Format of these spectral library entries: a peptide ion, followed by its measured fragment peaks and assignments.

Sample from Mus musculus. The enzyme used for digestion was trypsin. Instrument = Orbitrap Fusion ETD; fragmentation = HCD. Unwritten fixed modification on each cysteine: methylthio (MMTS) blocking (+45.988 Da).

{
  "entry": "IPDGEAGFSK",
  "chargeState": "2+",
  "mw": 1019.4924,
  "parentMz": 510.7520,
  "productMz": [120.081, 127.087, 129.066, 129.102, 130.086, 136.076, 147.113, 158.092, 159.092, 169.133, 173.580, 175.119, 178.050, 183.150, 185.092, 187.071, 195.076, 201.124, 209.093, 211.145, 212.103, 213.088, 216.099, 217.098, 217.135, 223.074, 226.119, 234.147, 235.112, 239.114, 240.099, 240.135, 242.187, 244.132, 244.167, 249.097, 251.070, 251.152, 255.147, 258.146, 260.198, 261.157, 263.106, 263.140, 272.172, 276.156, 277.120, 296.111, 302.113, 311.134, 337.153, 338.184, 346.140, 354.713, 363.189, 364.153, 372.191, 377.206, 381.219, 386.222, 390.201, 410.710, 411.252, 454.216, 485.171, 492.249, 493.736, 499.338, 501.215, 501.769, 502.253, 503.285, 596.354, 598.408, 611.368, 614.295, 618.317, 628.301, 647.279, 676.374, 677.384, 695.345, 743.345, 747.381, 748.370, 759.356, 765.387, 775.379, 778.542, 791.402, 792.403, 810.374, 835.416, 857.396, 874.440, 877.459, 890.467, 891.475, 892.468, 907.431],
  "RelativeIntensity": [3518, 530, 1124, 10000, 3497, 1459, 7567, 478, 673, 497, 5147, 2217, 522, 1367, 825, 488, 648, 599, 627, 669, 744, 841, 687, 999, 521, 1844, 1030, 1099, 499, 1085, 1143, 1080, 778, 821, 1794, 706, 3088, 706, 995, 2148, 4368, 2122, 541, 2391, 492, 1680, 1082, 1139, 577, 621, 605, 547, 1068, 533, 2788, 585, 870, 1436, 482, 508, 527, 779, 477, 3304, 573, 2604, 680, 611, 1711, 927, 2467, 1066, 553, 697, 565, 866, 1969, 945, 499, 632, 670, 2105, 1365, 1228, 643, 527, 2339, 970, 734, 1598, 2812, 3884, 712, 612, 741, 481, 1036, 2191, 709, 2374],
  "ann": ["immonium F", "", "", "y1-H2O", "y1-NH3", "", "y1", "", "", "", "", "", "", "a2", "", "", "", "", "", "b2", "", "", "", "", "", "", "", "y2", "", "", "", "", "", "", "", "", "", "", "y5²⁺", "", "", "", "", "", "", "", "", "", "", "", "", "", "", "", "", "", "", "", "y3", "", "", "", "", "y9²⁺", "", "y5-NH3", "", "", "", "", "precursor-NH3²⁺", "", "", "", "", "", "", "", "", "", "", "y7", "", "", "", "", "", "", "", "", "", "y8", "", "", "", "", "", "", "", "y9"]
}
Match confidence: very high, 99%

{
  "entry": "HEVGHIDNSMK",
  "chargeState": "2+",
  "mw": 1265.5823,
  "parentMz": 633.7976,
  "productMz": [120.080, 120.089, 125.655, 127.039, 127.086, 129.102, 129.111, 130.087, 143.081, 145.049, 147.113, 155.082, 171.076, 173.566, 173.585, 175.119, 177.102, 193.689, 196.890, 205.097, 219.807, 221.103, 224.375, 239.115, 244.165, 249.098, 267.109, 268.125, 275.120, 278.154, 295.602, 348.168, 361.184, 366.178, 395.197, 423.201, 438.206, 443.237, 468.574, 468.909, 469.240, 472.720, 479.230, 486.226, 486.720, 495.225, 525.256, 532.264, 535.254, 556.268, 560.259, 565.773, 568.796, 569.289, 571.276, 574.271, 594.254, 597.307, 615.312, 616.290, 624.774, 625.291, 628.315, 645.323, 653.830, 667.331, 673.338, 688.832, 689.324, 702.355, 707.338, 730.868, 731.373, 781.371, 781.857, 787.389, 788.369, 791.357, 797.107, 830.381, 838.878, 839.377, 840.370, 844.401, 845.405, 883.405, 884.384, 901.422, 902.411, 982.478, 983.462, 991.451, 1000.491, 1112.537, 1120.499, 1129.543],
  "RelativeIntensity": [4683, 971, 776, 1746, 1161, 2853, 535, 1869, 1174, 1343, 3224, 948, 2447, 1653, 4877, 1772, 5022, 794, 742, 903, 750, 1112, 758, 4235, 1393, 2796, 9021, 704, 767, 1347, 745, 3273, 1259, 3419, 1129, 1840, 1033, 2379, 1398, 2316, 2229, 1511, 2981, 1972, 1964, 3089, 1111, 1447, 1254, 1524, 2185, 1002, 3286, 1145, 936, 1637, 3055, 1913, 1236, 2570, 1225, 1852, 2671, 1511, 3965, 1046, 1770, 1541, 966, 4609, 2450, 1199, 1393, 1897, 967, 1643, 2334, 1206, 1176, 2082, 2223, 3170, 1067, 1338, 1356, 1048, 1190, 4975, 3136, 1083, 1408, 1872, 10000, 1283, 1586, 3187],
  "ann": ["", "", "", "", "", "y1-H2O", "", "y1-NH3", "", "", "y1", "", "", "", "", "", "", "", "", "", "", "", "", "a2", "", "b2-H2O", "b2", "", "", "y2", "", "b3-H2O", "", "b3", "", "b4", "", "", "", "", "", "", "y4", "b9-H2O²⁺", "b9-NH3²⁺", "b9²⁺", "", "a5", "", "y10-H2O²⁺", "b5", "", "", "", "", "", "y5", "", "", "", "", "precursor-NH3²⁺", "", "", "", "", "b6", "", "y6-H2O", "", "y6", "", "", "", "", "", "b7", "", "", "", "", "", "", "y7", "y7 isotope", "y8-H2O", "", "y8", "b8", "y9-H2O", "y9-NH3", "", "y9", "", "b10", "y10"]
}
Match confidence: very high, 99%

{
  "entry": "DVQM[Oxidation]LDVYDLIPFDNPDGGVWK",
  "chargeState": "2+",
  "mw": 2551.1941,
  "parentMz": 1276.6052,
  "productMz": [120.080, 126.055, 129.102, 136.075, 138.055, 139.445, 141.848, 141.859, 147.113, 159.091, 168.064, 173.575, 173.593, 175.118, 175.271, 185.091, 204.086, 212.104, 227.100, 228.136, 235.107, 242.151, 261.125, 284.198, 299.136, 306.638, 324.128, 333.189, 343.161, 376.153, 397.292, 471.298, 474.196, 487.189, 490.198, 504.213, 546.302, 603.286, 611.272, 614.352, 635.329, 645.312, 654.306, 663.321, 684.358, 686.278, 689.327, 700.317, 702.324, 718.308, 721.337, 731.361, 744.326, 758.381, 759.396, 777.416, 788.400, 789.380, 799.379, 800.358, 813.279, 817.378, 834.436, 865.440, 867.398, 871.391, 872.427, 899.387, 909.554, 939.373, 944.495, 945.464, 965.479, 981.466, 1015.472, 1073.522, 1153.667, 1155.602, 1161.573, 1191.577, 1230.672, 1231.580, 1249.595, 1258.642, 1259.621, 1344.680, 1345.655, 1572.786, 1736.829, 1737.788],
  "RelativeIntensity": [785, 491, 669, 719, 908, 371, 554, 503, 630, 735, 649, 9486, 630, 1037, 368, 530, 972, 666, 594, 573, 451, 459, 493, 371, 627, 402, 414, 588, 921, 651, 436, 786, 768, 1158, 2213, 805, 1622, 1186, 549, 7367, 581, 768, 567, 1761, 531, 670, 467, 534, 513, 733, 511, 683, 597, 2563, 929, 566, 532, 591, 704, 765, 595, 1683, 1073, 541, 620, 647, 2339, 823, 630, 672, 775, 732, 627, 708, 704, 1267, 727, 1753, 660, 668, 573, 10000, 690, 1301, 771, 1019, 882, 868, 660, 648],
  "ann": ["immonium F", "", "y1-H2O", "immonium Y", "", "", "", "", "y1", "immonium W", "", "", "", "", "", "", "", "", "", "", "", "", "", "", "", "", "", "y2", "b3", "int(M[Oxidation]LD)", "", "int(LIPF)", "int(PFDN)", "", "b4", "int(QM[Oxidation]LD)", "y5", "b5", "", "", "", "", "b6-CH4SO", "", "", "int(PFDNPD)", "", "", "", "b6", "", "", "", "y7", "", "", "", "a7", "b7-H2O", "b7-NH3", "", "b7", "", "", "", "", "y8", "", "", "", "", "", "", "", "", "", "", "", "", "", "", "y11", "", "", "", "y12", "", "y14", "", ""]
}
Match confidence: very high, 99%

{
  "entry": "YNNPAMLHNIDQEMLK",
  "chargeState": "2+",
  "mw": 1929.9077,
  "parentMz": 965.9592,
  "productMz": [129.102, 130.086, 136.075, 138.054, 147.112, 173.128, 173.567, 173.586, 175.118, 201.086, 201.122, 204.086, 260.196, 278.113, 314.171, 328.185, 330.166, 375.128, 383.191, 391.242, 392.156, 401.202, 412.136, 413.136, 413.276, 441.271, 474.273, 496.279, 514.287, 525.227, 526.217, 606.239, 630.327, 639.301, 648.338, 660.339, 674.262, 754.325, 763.357, 770.385, 774.386, 785.363, 785.871, 787.346, 820.392, 827.405, 842.884, 845.417, 853.422, 875.413, 876.429, 889.911, 892.428, 895.432, 938.489, 941.436, 942.428, 948.466, 957.462, 974.463, 981.446, 990.486, 1003.476, 1026.970, 1034.977, 1035.475, 1045.498, 1059.500, 1070.489, 1070.993, 1102.553, 1126.516, 1127.539, 1135.520, 1149.537, 1150.520, 1182.558, 1183.555, 1191.547, 1192.568, 1203.586, 1240.627, 1263.571, 1269.586, 1281.557, 1283.589, 1284.609, 1304.642, 1316.677, 1340.635, 1341.622, 1371.669, 1387.706, 1394.650, 1442.702, 1458.757, 1469.696, 1539.764, 1540.732, 1570.728],
  "RelativeIntensity": [3572, 1312, 3974, 2089, 3248, 3612, 3766, 6794, 3532, 1275, 3939, 2614, 2652, 4709, 1752, 3454, 2475, 1342, 2885, 1655, 2719, 4562, 1429, 1871, 2031, 3431, 3698, 1582, 2553, 1564, 3250, 1791, 1357, 2129, 2035, 1369, 1401, 1635, 2702, 4768, 2449, 1590, 1836, 1418, 2028, 2405, 1279, 3658, 2159, 2016, 2329, 1516, 1568, 1288, 1382, 1382, 3182, 4000, 2135, 4299, 1670, 4865, 2995, 2016, 2270, 3972, 3816, 1403, 2035, 3623, 2780, 1415, 10000, 2511, 1320, 1315, 3020, 3319, 1956, 1644, 4621, 4385, 1369, 3667, 1338, 1991, 1566, 1980, 2932, 2588, 2079, 2894, 2628, 1584, 1301, 1387, 1515, 3469, 2961, 1798],
  "ann": ["y1-H2O", "y1-NH3", "immonium Y", "", "y1", "", "", "", "", "", "", "", "y2", "b2", "", "", "", "b3-NH3", "", "y3", "b3", "", "", "", "", "", "", "", "", "", "", "", "y5-H2O", "", "y5", "", "b6-NH3", "", "y6", "y13²⁺", "", "", "", "b7-NH3", "", "y14²⁺", "", "", "", "y15-H2O²⁺", "", "", "", "", "", "b8", "", "", "precursor-NH3²⁺", "", "", "y8", "", "", "", "", "", "", "", "", "", "", "y9", "", "", "", "", "", "", "", "", "y10", "", "", "", "b11", "", "", "", "", "", "y11", "", "", "y12", "", "", "y13", "", ""]
}
Match confidence: very high, 99%